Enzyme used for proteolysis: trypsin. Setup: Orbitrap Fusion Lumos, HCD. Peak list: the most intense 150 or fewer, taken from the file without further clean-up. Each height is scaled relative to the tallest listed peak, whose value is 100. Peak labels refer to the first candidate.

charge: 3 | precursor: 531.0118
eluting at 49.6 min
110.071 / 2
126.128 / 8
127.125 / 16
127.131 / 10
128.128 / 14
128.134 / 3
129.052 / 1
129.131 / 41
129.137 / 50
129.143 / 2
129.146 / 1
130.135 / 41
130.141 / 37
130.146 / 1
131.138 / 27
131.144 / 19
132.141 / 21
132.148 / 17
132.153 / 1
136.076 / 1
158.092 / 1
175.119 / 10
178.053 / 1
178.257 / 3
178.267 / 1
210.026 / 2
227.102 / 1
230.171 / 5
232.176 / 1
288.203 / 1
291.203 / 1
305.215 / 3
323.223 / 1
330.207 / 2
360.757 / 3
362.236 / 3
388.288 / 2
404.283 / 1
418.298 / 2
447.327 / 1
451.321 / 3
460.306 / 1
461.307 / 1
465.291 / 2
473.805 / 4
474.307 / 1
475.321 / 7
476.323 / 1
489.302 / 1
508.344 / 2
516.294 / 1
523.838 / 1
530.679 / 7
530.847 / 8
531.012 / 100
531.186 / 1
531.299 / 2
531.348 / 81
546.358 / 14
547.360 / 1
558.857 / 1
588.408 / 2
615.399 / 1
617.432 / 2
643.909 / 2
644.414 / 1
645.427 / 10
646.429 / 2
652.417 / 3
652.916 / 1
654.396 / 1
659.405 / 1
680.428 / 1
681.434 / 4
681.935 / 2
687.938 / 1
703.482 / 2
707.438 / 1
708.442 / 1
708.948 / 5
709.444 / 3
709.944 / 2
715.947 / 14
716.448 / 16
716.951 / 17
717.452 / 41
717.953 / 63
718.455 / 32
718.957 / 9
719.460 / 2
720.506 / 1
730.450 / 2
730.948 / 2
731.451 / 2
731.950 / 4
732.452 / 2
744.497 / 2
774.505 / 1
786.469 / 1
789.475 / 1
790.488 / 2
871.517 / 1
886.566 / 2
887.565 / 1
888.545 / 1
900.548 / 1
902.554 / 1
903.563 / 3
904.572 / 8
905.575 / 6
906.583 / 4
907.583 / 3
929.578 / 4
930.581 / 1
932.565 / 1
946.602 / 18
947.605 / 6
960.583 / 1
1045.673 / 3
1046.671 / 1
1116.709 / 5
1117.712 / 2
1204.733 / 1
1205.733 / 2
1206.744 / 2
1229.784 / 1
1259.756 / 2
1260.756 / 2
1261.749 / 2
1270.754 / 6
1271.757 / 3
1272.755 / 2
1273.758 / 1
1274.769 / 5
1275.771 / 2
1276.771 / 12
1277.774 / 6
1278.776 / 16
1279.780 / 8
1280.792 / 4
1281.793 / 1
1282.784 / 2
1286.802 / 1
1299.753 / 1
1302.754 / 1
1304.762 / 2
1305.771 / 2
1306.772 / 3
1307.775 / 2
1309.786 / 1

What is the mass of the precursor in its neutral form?
1590.014 Da; that is (m/z − 1.00728) times 3.

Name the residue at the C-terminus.
That is arginine (R).

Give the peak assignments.
- y1, 175.119
- y2, 288.203
- y3, 720.506
- y3^2, 360.757
- y5, 946.602
- y5^2, 473.805
- y6, 1045.673
- y7, 1116.709
- y7^2, 558.857
- y8, 1229.784
- y8^2, 615.399
- b1, 362.236
- b2, 475.321
- b3, 546.358
- b4, 645.427
- b6, 871.517
- b7^2, 652.417
- y1-NH3, 158.092
- y3-NH3, 703.482
- y5-NH3, 929.578
- y5-NH3^2, 465.291
- b7-NH3, 1286.802
- a2, 447.327
- a4, 617.432
- prec^3, 531.012
- int PEK[TMTpro], 659.405
- intact tag, 305.215
- tag reporter, 126.128
- tag reporter, 127.125
- tag reporter, 127.131
- tag reporter, 128.128
- tag reporter, 128.134
- tag reporter, 129.131
- tag reporter, 129.137
- tag reporter, 129.143
- tag reporter, 129.146
- tag reporter, 130.135
- tag reporter, 130.141
- tag reporter, 130.146
- tag reporter, 131.138
- tag reporter, 131.144
- tag reporter, 132.141
- tag reporter, 132.148
- tag reporter, 132.153
- y5^2 13C, 474.307
- b2 13C, 476.323
- prec^3 13C, 531.348
- b3 13C, 547.360
- b4 13C, 646.429
- b7^2 13C, 652.916
- y5-NH3 13C, 930.581
- y5 13C, 947.605
- y6 13C, 1046.671
- y7 13C, 1117.712

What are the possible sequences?
[TMTpro]-GIAVPEK[TMTpro]LR
Confidence: 99%
Next best: none found

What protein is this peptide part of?
Serine--tRNA ligase, cytoplasmic (Sars1, P26638), residues 449 to 457.

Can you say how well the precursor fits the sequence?
+1.4 ppm, based on a calculated m/z of 531.0111.

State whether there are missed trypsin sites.
Cleavage was missed after K7, for a total of 1.